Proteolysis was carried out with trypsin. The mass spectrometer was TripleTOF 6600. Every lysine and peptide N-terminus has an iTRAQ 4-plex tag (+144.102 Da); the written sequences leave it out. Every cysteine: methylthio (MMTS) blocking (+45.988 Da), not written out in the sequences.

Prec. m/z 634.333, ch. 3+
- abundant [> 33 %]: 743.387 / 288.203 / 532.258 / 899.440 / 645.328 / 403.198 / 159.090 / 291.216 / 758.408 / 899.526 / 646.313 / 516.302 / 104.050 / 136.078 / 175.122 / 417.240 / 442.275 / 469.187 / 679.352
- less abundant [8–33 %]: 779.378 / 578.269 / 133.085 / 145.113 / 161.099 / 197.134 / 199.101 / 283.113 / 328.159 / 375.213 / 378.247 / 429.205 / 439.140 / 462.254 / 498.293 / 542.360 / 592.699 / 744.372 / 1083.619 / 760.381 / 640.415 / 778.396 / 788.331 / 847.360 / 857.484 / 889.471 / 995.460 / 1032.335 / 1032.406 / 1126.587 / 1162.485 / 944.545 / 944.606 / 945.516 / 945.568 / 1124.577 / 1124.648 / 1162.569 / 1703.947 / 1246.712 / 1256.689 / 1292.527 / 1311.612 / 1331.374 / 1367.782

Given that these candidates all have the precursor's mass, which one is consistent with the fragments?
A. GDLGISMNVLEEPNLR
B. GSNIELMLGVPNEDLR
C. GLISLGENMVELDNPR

Candidate B, GSNIELMLGVPNEDLR. Number of matched b and y ions: 2 for A, 9 for B and 1 for C.

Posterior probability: 0.99
Peak labels: 175.122 y1; 288.203 y2; 646.313 y5; 899.440 y8; 1256.689 y11; 403.198 b3; 645.328 b5; 758.408 b6; 889.471 b7; 375.213 a3; 104.050 imm. M